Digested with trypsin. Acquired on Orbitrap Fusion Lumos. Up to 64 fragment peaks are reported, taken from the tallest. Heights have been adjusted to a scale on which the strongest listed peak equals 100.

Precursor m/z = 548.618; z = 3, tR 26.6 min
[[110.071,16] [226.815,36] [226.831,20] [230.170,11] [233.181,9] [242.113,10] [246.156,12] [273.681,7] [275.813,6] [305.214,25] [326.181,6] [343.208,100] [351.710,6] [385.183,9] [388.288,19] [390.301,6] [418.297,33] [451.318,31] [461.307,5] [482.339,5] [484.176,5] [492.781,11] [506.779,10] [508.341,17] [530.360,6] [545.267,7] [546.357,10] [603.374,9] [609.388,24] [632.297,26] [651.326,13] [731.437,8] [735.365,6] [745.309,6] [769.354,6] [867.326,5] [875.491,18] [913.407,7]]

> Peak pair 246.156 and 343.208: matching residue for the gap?
The match is proline (P): gap 97.052, residue mass 97.053.

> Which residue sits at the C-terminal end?
The residue is arginine (R).

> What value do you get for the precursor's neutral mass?
Neutral mass: 1642.832 Da; formula: (m/z − 1.00728) × 3.

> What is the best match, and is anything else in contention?
[TMTpro]-IQGQSGHSSDPAR (99%)

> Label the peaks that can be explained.
343.208 is y3, 418.297 is b1, 632.297 is y6, 305.214 is cleaved tag, 875.491 is b6, 110.071 is Imm-H, 651.326 is b10^2, 246.156 is y2, 546.357 is b2, 506.779 is b7^2, 603.374 is b3, 385.183 is y7^2, 731.437 is b4, 545.267 is y5, 913.407 is y9, 735.365 is b12^2, 326.181 is y3-17, 769.354 is y7, 390.301 is a1

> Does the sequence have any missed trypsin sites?
Missed cleavages: none.

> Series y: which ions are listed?
y2, y3, y5, y6, y7 and y9.

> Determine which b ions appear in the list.
b1, b2, b3, b4, b6, b7, b10 and b12.

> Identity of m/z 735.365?
The m/z 735.365 peak is b12^2, meaning the first 12 residues (IQGQSGHSSDPA), charge 2+.